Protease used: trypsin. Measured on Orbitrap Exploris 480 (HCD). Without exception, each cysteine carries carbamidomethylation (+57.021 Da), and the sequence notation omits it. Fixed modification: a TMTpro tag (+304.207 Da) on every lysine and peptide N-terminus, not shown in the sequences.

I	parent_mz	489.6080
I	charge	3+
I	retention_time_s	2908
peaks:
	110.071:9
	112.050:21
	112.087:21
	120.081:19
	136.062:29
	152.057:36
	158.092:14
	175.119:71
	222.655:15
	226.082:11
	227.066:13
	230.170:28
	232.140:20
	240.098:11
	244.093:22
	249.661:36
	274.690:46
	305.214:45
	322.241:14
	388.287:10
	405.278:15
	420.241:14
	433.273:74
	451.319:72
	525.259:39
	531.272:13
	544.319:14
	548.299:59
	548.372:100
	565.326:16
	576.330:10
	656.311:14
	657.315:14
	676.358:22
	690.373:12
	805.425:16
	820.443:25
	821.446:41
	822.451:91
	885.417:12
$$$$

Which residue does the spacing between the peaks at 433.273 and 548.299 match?
For a gap of 115.026, the match is aspartate (D), with residue mass 115.027.

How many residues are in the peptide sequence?
Length: 7 residues.

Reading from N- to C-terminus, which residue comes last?
K = lysine.

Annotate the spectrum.
- 548.372: y2
- 433.273: b1
- 451.319: y1
- 548.299: b2
- 274.690: y2(2+)
- 305.214: intact tag
- 676.358: b3
- 405.278: a1
- 531.272: b2-NH3

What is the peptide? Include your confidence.
QDQQDPK
Confidence: 99%